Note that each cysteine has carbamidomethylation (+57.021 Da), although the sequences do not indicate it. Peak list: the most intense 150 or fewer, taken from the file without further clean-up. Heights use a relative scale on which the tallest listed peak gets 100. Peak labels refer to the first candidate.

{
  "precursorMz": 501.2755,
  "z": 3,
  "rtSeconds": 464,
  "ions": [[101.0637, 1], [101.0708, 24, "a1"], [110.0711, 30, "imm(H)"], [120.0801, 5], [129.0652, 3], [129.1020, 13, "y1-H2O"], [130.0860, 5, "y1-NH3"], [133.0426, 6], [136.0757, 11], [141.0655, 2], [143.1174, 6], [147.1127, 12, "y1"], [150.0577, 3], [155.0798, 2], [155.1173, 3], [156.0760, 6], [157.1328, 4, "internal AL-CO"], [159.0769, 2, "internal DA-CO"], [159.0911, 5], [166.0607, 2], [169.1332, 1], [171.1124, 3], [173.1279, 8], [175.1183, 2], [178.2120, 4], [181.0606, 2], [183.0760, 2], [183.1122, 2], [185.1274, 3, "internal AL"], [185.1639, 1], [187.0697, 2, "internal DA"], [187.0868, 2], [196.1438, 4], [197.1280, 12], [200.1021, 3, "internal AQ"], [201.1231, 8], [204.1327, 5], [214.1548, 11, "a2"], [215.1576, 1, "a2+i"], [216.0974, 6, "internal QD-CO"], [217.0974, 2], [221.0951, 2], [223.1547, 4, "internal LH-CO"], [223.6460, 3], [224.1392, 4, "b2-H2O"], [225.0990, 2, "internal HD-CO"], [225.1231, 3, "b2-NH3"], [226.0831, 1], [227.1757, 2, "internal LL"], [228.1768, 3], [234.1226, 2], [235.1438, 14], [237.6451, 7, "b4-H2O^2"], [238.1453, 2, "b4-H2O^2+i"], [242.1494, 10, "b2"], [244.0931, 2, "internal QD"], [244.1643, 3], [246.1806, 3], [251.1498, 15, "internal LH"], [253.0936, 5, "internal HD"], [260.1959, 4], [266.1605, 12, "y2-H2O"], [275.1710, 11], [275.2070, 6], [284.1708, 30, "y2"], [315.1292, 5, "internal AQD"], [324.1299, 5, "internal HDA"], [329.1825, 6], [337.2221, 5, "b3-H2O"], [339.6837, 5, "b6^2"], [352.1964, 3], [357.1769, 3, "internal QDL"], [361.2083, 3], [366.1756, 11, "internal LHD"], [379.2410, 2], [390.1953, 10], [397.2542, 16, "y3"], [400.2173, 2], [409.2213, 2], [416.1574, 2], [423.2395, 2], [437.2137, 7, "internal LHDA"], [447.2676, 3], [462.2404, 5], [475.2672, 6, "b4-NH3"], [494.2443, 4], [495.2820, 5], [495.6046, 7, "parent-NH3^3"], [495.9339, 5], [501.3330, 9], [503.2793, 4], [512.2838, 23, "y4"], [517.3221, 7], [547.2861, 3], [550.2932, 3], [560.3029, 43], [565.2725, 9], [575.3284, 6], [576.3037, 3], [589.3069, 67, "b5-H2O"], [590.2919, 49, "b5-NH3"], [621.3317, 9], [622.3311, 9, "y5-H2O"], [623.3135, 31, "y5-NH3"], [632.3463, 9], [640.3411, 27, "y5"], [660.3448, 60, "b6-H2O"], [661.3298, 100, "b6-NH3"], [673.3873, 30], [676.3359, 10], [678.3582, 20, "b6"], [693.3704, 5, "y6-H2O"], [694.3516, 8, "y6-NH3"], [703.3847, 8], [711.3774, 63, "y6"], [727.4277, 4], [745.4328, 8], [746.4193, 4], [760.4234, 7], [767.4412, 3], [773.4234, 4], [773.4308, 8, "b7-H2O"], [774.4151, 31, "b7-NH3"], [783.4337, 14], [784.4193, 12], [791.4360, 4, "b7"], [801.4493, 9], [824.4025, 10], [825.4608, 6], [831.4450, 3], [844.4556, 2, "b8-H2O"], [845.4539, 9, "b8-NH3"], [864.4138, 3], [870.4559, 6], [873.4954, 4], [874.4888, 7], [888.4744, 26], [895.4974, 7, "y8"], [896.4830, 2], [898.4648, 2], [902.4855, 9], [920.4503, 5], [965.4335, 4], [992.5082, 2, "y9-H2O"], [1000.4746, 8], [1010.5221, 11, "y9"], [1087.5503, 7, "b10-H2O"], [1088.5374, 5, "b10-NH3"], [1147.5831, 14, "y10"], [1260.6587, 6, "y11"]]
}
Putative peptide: QLLHDALAQDLHK
Estimated confidence: 99%
Next best: none
Elemental formula: C66H108N20O20; Error: -0.1 ppm; Intensity explained: 62%; Bond coverage: 11 of 12; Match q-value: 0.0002; Precursor neutral mass: 1500.805 Da

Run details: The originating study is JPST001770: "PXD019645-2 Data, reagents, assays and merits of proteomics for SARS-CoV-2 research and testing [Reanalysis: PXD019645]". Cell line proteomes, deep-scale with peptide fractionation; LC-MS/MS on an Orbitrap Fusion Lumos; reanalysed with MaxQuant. The proteins were cleaved with trypsin. The data come from Orbitrap Fusion Lumos.